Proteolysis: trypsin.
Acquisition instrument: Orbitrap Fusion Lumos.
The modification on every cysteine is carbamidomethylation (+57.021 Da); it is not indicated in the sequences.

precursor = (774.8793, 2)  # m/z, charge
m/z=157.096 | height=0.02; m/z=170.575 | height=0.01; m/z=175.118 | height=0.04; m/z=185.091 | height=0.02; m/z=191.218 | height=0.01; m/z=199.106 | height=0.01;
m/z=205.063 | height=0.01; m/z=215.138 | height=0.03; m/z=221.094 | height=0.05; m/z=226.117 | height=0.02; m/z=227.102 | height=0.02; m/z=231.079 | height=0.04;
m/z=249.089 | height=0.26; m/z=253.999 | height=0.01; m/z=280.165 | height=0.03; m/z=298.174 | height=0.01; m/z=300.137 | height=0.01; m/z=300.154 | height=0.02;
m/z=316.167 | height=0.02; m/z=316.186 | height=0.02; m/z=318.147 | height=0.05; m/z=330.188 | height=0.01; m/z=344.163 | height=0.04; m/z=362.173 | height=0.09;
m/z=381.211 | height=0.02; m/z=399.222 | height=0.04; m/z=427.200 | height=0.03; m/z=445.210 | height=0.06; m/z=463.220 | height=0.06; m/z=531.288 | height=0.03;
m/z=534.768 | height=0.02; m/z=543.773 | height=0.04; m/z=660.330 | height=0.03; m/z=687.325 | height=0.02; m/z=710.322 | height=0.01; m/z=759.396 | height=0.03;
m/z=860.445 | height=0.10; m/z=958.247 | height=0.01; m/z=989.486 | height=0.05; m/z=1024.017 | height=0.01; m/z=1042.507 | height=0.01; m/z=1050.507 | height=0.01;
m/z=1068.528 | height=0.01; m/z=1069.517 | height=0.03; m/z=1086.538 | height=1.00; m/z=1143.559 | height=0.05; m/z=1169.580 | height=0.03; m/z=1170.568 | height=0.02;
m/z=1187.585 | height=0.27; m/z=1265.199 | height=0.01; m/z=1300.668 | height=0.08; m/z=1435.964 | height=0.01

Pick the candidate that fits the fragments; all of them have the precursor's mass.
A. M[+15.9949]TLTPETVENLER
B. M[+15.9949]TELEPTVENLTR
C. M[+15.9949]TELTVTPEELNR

A: M[+15.9949]TLTPETVENLER.

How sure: very high
Annotated peaks: 175.118 is y1; 185.091 is b2-CH4SO; 199.106 is TP internal; 215.138 is TL internal; 221.094 is a2; 227.102 is PE internal; 231.079 is b2-H2O; 249.089 is b2; 298.174 is b3-CH4SO; 316.186 is TLT internal; 344.163 is b3-H2O; 362.173 is b3; 399.222 is b4-CH4SO; 445.210 is b4-H2O; 463.220 is b4; 531.288 is y4; 534.768 is y9-H2O++; 543.773 is y9++; 660.330 is y5; 759.396 is y6; 860.445 is y7; 989.486 is y8; 1068.528 is y9-H2O; 1069.517 is y9-NH3; 1086.538 is y9; 1169.580 is y10-H2O; 1170.568 is y10-NH3; 1187.585 is y10; 1300.668 is y11